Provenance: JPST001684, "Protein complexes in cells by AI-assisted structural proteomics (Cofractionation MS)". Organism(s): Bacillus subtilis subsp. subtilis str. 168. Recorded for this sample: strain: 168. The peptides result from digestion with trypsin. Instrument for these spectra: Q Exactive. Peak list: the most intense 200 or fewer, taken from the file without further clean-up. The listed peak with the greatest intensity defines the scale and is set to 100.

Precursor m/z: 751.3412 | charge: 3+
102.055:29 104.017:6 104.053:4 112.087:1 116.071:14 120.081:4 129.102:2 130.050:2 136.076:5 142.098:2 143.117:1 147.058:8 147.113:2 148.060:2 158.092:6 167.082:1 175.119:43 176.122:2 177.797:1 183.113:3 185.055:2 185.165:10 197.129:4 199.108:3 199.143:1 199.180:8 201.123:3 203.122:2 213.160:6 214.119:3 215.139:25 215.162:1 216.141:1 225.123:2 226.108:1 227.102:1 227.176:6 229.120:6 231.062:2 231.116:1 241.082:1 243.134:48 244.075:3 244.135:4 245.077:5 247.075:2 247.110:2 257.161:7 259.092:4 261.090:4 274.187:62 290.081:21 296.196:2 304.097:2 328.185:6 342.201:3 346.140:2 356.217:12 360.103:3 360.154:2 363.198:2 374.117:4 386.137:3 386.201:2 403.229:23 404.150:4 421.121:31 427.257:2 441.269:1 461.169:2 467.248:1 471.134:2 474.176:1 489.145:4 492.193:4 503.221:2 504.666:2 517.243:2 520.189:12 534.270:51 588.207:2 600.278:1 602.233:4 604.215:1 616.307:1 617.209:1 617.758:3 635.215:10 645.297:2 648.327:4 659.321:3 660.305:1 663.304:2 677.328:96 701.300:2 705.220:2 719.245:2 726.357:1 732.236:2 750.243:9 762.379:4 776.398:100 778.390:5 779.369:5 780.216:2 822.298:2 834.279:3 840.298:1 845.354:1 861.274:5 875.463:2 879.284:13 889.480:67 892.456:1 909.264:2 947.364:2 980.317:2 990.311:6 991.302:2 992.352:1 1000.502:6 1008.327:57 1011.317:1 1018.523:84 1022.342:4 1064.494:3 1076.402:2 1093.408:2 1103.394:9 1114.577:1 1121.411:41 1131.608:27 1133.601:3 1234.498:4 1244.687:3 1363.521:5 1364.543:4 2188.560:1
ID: C[+71.0371]DMVDDEELLELVE[+14.0157]MEVR [40%]
Precursor neutral mass: 2251.002 Da
Marked peaks:
776.398 y6
677.328 y5
1018.523 y8
889.480 y7
274.187 y2
1008.327 b8
534.270 y4
243.134 internal EL
175.119 y1
1121.411 b9
421.121 b3
102.055 imm(E)
1131.608 y9
215.139 internal EL-CO
403.229 y3
290.081 b2
879.284 b7
356.217 internal ELL
520.189 b4
185.165 internal LV-CO
635.215 b5
1103.394 b9-H2O
199.180 internal LL-CO
147.058 a1
257.161 y2-NH3
158.092 y1-NH3
229.120 internal EV
227.176 internal LL
990.311 b8-H2O
213.160 internal LV
861.274 b7-H2O
245.077 internal DE
492.193 a4
259.092 internal EE
489.145 internal DDEE
244.135 internal EL 13C
1234.498 b10
104.053 imm(M)
374.117 internal DEE
261.090 internal ME
404.150 internal E[+14.0157]ME
1244.687 y10
360.103 internal DDE
201.123 internal EV-CO
386.137 internal E[+14.0157]ME-H2O
342.201 internal ELV
659.321 y5-H2O
461.169 internal DMVD
225.123 internal EL-H2O
732.236 b6-H2O
386.201 y3-NH3
231.062 internal DD
517.243 y4-NH3
346.140 internal DMV
247.075 internal DM
148.060 a1 13C
203.122 internal MV-CO
176.122 y1 13C
216.141 internal EL-CO 13C
617.209 b5-H2O
1114.577 y9-NH3
231.116 internal MV
241.082 internal EE-H2O
660.305 y5-NH3
112.087 imm(R-NH3)